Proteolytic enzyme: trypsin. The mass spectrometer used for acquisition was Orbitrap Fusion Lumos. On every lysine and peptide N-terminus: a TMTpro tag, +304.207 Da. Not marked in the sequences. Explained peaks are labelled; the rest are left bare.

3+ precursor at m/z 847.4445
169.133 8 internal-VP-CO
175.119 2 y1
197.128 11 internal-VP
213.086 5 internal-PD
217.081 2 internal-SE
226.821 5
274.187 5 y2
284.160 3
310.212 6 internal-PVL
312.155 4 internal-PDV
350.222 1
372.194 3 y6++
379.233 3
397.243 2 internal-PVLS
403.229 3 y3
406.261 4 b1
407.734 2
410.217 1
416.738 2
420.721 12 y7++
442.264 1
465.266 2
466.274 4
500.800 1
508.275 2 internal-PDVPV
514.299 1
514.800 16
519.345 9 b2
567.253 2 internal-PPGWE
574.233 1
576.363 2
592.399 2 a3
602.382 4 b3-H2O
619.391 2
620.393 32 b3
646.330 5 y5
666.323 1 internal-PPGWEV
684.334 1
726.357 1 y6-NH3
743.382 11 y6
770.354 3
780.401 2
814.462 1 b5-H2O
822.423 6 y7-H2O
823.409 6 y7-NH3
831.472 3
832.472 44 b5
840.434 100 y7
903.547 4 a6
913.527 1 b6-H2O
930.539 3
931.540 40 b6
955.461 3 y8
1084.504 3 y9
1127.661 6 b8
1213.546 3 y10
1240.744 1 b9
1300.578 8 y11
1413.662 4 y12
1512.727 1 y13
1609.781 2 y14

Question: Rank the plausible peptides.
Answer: TLTPDVPVLSEEDPPGWEVR
Estimated confidence: 99%
Close rivals: n/a

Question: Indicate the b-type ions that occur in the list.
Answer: b1, b2, b3, b5, b6, b8 and b9.

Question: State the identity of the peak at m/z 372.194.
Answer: The peak at m/z 372.194 comes from y6++, that is, the last 6 residues (PGWEVR), charge 2+.